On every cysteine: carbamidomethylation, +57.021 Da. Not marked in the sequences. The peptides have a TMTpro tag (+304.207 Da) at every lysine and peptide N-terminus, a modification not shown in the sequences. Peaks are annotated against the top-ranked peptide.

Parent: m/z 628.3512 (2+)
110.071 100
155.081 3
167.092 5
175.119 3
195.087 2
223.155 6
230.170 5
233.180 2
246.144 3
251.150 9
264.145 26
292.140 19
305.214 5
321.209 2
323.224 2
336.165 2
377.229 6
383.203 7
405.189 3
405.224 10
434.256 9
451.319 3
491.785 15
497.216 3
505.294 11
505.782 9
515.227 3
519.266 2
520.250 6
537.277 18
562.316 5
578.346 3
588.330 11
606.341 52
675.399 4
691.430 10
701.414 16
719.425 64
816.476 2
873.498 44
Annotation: 246.14 = y_2 | 383.20 = y_3 | 537.28 = y_5 | 434.26 = b_1 | 505.29 = b_2 | 606.34 = b_3 | 719.43 = b_4 | 816.48 = b_5 | 873.50 = b_6 | 505.78 = b_7^2+ | 520.25 = y_5-NH3 | 588.33 = b_3-H2O | 701.41 = b_4-H2O | 578.35 = a_3 | 691.43 = a_4 | 155.08 = internal-PG | 167.09 = internal-GH-CO | 195.09 = internal-GH | 223.16 = internal-HL-CO | 251.15 = internal-HL | 292.14 = internal-PGH | 405.22 = internal-IPGH | 110.07 = immonium H | 305.21 = cleaved tag
Suggested sequence: EATIPGHLN [near certain]
Modified residues: only the fixed ones
Theoretical neutral mass: 1254.6893 Da
Matched intensity: 83%
Bonds covered: 7 of 8
From protein: Fibronectin (FN1, P02751)
Neutral mass: 1254.688 Da
Termini: one end was not made by the enzyme

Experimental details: The sample was sourced from Homo sapiens. The proteins underwent trypsin digestion. Acquisition: HCD on Orbitrap Exploris 480.